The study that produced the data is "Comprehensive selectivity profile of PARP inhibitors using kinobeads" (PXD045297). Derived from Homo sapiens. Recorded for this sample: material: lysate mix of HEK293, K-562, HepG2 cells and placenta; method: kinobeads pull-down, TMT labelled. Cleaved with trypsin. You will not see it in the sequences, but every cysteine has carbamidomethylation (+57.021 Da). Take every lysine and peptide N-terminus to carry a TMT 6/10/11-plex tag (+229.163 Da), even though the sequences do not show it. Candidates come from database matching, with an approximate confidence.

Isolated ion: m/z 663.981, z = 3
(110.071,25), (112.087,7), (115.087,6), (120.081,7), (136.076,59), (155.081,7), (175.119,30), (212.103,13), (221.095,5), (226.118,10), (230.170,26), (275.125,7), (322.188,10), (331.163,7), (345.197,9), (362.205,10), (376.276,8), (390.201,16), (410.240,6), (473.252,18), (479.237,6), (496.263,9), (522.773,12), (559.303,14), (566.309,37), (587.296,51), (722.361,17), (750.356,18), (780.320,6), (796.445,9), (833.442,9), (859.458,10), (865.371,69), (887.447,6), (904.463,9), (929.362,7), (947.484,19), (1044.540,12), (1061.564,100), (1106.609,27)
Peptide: CM[Oxidation]NYDPNQRPFFR, very likely
PTMs: oxidation on M2; Theoretical neutral mass: 1988.9188 Da; Explained intensity: 61%; Cleavages seen: 5 of 12; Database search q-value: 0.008; Species: Homo sapiens; Residues whose order the peaks leave open: M2-D5, P6-R9, P10-F11
Matched peaks: 175.119 (y1 +R), 322.188 (y2 +F), 566.309 (y4 +PF), 1061.564 (y8), 390.201 (b1 +C), 929.362 (b5), 833.442 (y6-NH3), 947.484 (y7-NH3), 1044.540 (y8-NH3), 522.773 (y8-NH3++), 865.371 (b5-CH4SO), 362.205 (a1), 212.103 (int(PN)), 496.263 (int(PNQR)), 112.087 (imm. R-NH3), 120.081 (imm. F), 136.076 (imm. Y), 230.170 (tag ion)